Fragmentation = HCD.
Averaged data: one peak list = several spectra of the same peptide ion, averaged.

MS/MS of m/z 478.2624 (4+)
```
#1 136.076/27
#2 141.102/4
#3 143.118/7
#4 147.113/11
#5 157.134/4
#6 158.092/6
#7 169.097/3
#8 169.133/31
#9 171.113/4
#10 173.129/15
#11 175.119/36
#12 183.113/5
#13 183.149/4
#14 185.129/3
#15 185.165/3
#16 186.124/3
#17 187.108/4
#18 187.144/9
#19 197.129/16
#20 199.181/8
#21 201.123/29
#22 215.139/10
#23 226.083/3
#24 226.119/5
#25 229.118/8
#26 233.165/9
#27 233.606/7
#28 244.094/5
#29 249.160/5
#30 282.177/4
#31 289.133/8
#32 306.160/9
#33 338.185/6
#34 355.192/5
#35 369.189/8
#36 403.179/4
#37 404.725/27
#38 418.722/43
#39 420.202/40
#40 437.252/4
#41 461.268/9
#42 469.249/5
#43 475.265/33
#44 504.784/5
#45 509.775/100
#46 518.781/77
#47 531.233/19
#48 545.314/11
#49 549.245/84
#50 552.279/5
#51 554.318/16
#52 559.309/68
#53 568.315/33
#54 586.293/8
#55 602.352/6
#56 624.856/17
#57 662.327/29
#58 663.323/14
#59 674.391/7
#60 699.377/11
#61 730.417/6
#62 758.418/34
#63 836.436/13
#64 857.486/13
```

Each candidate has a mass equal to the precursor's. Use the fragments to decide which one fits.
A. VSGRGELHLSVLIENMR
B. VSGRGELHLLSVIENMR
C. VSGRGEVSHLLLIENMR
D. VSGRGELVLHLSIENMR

Answer: A, VSGRGELHLSVLIENMR. How many b and y ions match? 14 for A, 12 for B, 9 for C and 9 for D.

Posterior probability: 99%
Peak identities: 158.092 -> y1-NH3 | 169.097 -> b2-H2O | 173.129 -> LS-CO internal | 175.119 -> y1 | 183.113 -> LS-H2O internal | 187.108 -> b2 | 201.123 -> LS internal | 226.083 -> EN-H2O internal | 226.119 -> b3-H2O | 244.094 -> EN internal | 289.133 -> y2-NH3 | 306.160 -> y2 | 338.185 -> HLS internal | 403.179 -> y3-NH3 | 418.722 -> b8(2+) | 420.202 -> y3 | 437.252 -> HLSV internal | 475.265 -> b9(2+) | 509.775 -> b10-H2O(2+) | 518.781 -> b10(2+) | 531.233 -> y4-H2O | 549.245 -> y4 | 559.309 -> b11-H2O(2+) | 568.315 -> b11(2+) | 586.293 -> b6 | 624.856 -> b12(2+) | 662.327 -> y5 | 663.323 -> y5 13C | 699.377 -> b7 | 836.436 -> b8